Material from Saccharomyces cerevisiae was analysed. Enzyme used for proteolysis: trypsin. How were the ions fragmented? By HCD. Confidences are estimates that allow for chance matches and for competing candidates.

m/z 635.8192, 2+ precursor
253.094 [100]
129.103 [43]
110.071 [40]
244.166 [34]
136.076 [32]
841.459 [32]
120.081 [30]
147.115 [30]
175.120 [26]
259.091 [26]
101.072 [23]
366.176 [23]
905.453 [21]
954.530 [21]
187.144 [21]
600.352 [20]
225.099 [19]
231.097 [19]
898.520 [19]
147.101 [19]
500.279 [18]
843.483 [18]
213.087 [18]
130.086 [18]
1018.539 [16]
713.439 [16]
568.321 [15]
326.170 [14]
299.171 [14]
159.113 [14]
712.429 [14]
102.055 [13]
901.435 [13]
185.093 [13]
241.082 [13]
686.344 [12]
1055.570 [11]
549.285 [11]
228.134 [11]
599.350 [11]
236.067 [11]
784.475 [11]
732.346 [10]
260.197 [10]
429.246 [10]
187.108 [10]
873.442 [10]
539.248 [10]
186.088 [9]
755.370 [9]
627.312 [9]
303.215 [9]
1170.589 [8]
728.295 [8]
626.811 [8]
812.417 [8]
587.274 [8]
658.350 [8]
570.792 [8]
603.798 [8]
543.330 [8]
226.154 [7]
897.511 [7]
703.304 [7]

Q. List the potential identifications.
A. DHISM[Oxidation]AGPWLK (prob. 99%)

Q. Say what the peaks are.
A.
mz,ion
110.071,imm H
129.103,y1-H2O
130.086,y1-NH3
147.115,y1
225.099,a2
253.094,b2
260.197,y2
366.176,b3
429.246,y3-NH3
543.330,y4
600.352,y5
626.811,precursor-H2O^2+
627.312,precursor-NH3^2+
728.295,b7
841.459,y8-CH4SO
905.453,y8
1018.539,y9

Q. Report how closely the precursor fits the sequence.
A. The computed m/z is 635.8161; the error is therefore +4.9 ppm.